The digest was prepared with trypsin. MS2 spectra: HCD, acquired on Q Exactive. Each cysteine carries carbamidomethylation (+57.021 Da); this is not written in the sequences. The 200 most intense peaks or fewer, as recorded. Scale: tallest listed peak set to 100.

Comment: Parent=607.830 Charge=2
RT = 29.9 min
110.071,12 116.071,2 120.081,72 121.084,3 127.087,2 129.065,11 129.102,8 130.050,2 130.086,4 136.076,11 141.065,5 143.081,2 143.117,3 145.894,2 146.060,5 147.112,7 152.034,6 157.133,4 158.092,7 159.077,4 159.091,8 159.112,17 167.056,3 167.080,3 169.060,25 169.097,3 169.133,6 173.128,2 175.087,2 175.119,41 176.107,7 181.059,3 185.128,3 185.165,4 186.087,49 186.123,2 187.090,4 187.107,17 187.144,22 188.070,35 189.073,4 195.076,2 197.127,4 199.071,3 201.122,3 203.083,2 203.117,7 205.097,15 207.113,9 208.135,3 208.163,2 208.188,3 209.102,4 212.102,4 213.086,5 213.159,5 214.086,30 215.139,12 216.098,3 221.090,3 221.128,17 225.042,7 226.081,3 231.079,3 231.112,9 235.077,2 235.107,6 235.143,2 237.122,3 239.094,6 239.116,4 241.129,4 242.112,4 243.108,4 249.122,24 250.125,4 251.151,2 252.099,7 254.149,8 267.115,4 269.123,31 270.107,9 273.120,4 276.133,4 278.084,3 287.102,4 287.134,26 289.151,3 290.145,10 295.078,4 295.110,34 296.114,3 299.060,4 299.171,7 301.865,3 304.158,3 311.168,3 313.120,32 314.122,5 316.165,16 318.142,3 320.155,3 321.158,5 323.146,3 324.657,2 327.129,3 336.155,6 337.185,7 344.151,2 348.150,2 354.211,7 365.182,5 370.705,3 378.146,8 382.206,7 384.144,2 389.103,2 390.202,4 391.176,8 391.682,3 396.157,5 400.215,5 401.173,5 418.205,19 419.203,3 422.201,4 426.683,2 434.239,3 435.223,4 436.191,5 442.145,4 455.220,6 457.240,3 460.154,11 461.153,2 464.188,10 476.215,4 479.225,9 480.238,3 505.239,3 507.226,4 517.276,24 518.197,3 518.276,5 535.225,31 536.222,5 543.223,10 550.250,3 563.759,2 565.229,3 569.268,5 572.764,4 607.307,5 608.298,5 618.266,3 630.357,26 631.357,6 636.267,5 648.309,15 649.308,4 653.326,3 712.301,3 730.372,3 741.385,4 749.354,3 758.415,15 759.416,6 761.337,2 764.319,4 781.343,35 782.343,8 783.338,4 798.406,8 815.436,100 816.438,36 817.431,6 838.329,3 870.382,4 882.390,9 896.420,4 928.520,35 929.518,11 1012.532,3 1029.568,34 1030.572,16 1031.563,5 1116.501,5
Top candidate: GQTLGQLVQDR
Match probability: 99%
Not ruled out: none
Calculated monoisotopic mass: 1213.6415 Da | Cleavages seen: 9 of 10
Fragment assignments:
* 815.436 = y7
* 186.087 = b2
* 175.119 = y1
* 816.438 = y7 iso1
* 928.520 = y8
* 1029.568 = y9
* 269.123 = b3-H2O
* 630.357 = y5
* 287.134 = b3
* 169.060 = b2-NH3
* 517.276 = y4
* 418.205 = y3
* 1030.572 = y9 iso1
* 758.415 = y6
* 929.518 = y8 iso1
* 290.145 = y2
* 270.107 = b3-NH3
* 798.406 = y7-NH3
* 382.206 = b4-H2O
* 158.092 = a2
* 299.171 = internal LGQ
* 631.357 = y5 iso1
* 759.416 = y6 iso1
* 400.215 = b4
* 518.276 = y4 iso1
* 741.385 = y6-NH3
* 187.090 = b2 iso1
* 273.120 = y2-NH3
* 370.705 = y6-H2O++
* 457.240 = b5
* 1012.532 = y9-NH3